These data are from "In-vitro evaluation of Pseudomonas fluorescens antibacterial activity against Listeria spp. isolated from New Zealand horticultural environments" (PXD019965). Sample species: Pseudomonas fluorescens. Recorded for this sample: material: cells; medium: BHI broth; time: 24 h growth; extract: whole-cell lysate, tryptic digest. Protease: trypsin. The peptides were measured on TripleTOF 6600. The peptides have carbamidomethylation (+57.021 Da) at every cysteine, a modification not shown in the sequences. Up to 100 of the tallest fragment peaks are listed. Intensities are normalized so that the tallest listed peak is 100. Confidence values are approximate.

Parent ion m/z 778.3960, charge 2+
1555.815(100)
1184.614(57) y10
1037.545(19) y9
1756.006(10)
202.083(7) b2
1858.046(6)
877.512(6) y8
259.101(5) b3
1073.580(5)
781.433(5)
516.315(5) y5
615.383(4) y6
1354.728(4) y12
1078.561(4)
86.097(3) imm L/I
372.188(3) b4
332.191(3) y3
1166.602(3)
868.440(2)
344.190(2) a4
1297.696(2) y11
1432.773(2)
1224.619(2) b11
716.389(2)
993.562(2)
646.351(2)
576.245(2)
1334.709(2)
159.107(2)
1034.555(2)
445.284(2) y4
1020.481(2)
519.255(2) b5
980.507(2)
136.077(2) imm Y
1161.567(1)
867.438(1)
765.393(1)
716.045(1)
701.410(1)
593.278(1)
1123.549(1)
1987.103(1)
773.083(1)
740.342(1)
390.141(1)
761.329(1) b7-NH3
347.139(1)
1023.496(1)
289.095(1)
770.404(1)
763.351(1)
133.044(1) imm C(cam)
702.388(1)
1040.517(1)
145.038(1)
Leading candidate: NSGIFCVYVAIGQK
P(correct): 0.99
Mods: only the fixed ones
Chemical formula: C70H110N18O20S
Calculated monoisotopic mass: 1554.7864 Da
Bonds covered: 9 of 13
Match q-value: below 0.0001
Protein: ATP synthase subunit alpha (atpA, C3K1E8)
Order not fixed by the main ion series: N1-S2, V7-Y8, G12-K14